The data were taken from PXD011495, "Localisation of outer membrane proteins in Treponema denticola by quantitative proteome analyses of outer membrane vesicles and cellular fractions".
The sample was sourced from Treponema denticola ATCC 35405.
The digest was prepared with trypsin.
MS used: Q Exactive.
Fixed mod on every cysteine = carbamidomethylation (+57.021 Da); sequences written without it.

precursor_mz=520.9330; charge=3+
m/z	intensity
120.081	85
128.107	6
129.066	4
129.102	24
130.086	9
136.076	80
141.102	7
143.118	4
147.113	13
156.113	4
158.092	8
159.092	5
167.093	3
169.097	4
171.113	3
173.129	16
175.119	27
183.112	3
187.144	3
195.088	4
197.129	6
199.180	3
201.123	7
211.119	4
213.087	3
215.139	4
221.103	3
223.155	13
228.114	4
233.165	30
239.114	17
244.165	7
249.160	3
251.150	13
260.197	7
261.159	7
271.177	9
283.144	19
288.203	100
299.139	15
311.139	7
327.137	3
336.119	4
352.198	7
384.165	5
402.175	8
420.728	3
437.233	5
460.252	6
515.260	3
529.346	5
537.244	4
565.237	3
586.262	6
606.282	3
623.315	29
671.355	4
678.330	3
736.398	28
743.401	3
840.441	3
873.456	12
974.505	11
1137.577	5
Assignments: y1 at 175.119, y2 at 288.203, y4 at 460.252, y5 at 623.315, y6 at 736.398, y7 at 873.456, y7^2+ at 437.233, y8 at 974.505, y9 at 1137.577, b2 at 261.159, y1-NH3 at 158.092, y2-NH3 at 271.177, y5-NH3 at 606.282, a2 at 233.165, parent-NH3^3+ at 515.260, int(TH-CO) at 211.119, int(TH-H2O) at 221.103, int(HI-CO) at 223.155, int(TH) at 239.114, int(HI) at 251.150, int(FY-CO) at 283.144, int(YY-CO) at 299.139, int(FY) at 311.139, int(YY) at 327.137, int(YGD) at 336.119, int(THI) at 352.198, int(YTH-H2O) at 384.165, int(YTH) at 402.175, int(YYTH) at 565.237, immonium F at 120.081, immonium Y at 136.076
Best candidate: IFYYTHIYGDLR
Confidence: very high
PTMs: none
Chemical formula: C76H105N17O19
Calculated mass: 1559.7773 Da
Precursor error: -0.1 ppm
Species: Treponema denticola